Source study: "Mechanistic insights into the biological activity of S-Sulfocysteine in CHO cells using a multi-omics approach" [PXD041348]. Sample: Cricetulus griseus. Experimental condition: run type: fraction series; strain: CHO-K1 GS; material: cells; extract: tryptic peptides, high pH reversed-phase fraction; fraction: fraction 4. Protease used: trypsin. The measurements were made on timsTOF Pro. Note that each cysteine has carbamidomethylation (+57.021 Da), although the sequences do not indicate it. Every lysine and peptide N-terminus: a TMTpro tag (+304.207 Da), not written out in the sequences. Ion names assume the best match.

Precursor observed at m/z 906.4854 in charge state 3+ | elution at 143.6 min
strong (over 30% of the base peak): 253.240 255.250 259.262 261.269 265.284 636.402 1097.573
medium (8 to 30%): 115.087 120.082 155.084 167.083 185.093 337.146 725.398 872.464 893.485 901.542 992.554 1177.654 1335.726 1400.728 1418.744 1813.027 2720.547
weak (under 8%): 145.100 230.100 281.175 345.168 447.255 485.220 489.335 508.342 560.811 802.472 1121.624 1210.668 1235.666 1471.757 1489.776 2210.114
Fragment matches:
- y2, 508.34
- y4, 725.40
- y5, 872.46
- y8, 1097.57
- y9, 1210.67
- b2, 489.34
- b3, 636.40
- b5, 893.49
- b6, 992.55
- b8, 1177.65
- b10, 1335.73
- b19, 2210.11
- b11-H2O, 1418.74
- b12-H2O, 1489.78
- internal PCVQ, 485.22
- imm F, 120.08
Best candidate: ALFPCVQGGTTAIPGAFGCGK
How sure: high, 99%
Formula: C109[13C]14H195N27[15N]4O33S2 | Calculated mass: 2716.4326 Da | Precursor mass error: +0.6 ppm | Matched intensity: 44% | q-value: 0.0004 | Source protein: V-type proton ATPase catalytic subunit A (Atp6v1a, G3H066) | Residues: 236-256 | Protein's organism: Cricetulus griseus | Order taken from the database: A1-L2, P4-C5, Q7-G8, G9-T10, T11-A12, P14-A16, G18-C19, G20-K21